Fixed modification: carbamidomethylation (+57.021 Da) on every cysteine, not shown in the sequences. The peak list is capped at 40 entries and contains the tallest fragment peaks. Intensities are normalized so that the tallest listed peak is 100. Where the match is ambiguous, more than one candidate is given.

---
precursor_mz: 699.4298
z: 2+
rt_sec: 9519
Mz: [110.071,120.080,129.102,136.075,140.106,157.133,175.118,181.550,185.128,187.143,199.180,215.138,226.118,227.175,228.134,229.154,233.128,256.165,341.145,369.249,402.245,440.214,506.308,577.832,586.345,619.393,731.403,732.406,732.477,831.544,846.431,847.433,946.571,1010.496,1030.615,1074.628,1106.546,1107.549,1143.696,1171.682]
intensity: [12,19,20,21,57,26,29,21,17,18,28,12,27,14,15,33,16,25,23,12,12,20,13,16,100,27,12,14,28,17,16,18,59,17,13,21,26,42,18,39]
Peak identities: 175.118 [y1] | 506.308 [y3] | 619.393 [y4] | 732.477 [y5] | 831.544 [y6] | 946.571 [y7] | 1074.628 [y8] | 1171.682 [y9] | 586.345 [y9^2] | 227.175 [b2] | 577.832 [y9-17^2] | 199.180 [a2] | 226.118 [internal PQ] | 341.145 [internal PQD] | 440.214 [internal PQDV] | 120.080 [imm(F)]
First choice: ILPQDVILK[Propionyl]FR - fairly high, 90%
Mass error: +0.6 ppm | Share of listed intensity explained: 49% | Cleavages seen: 8 of 10 | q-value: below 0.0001 | Protein's organism: Homo sapiens | Observed mass: 1396.845 Da

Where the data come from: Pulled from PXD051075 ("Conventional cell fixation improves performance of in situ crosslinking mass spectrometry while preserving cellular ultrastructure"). The study's record names Escherichia coli and Homo sapiens. Recorded for this sample: strain: A549; material: cells; treatment: 4% formaldehyde fixation; dose: 1 mM labeling reagent; time: 30 min labeling; medium: Ham's F-12K with 10% FBS. Protease for the digest: trypsin. Note that the data were acquired on Orbitrap Eclipse with HCD fragmentation.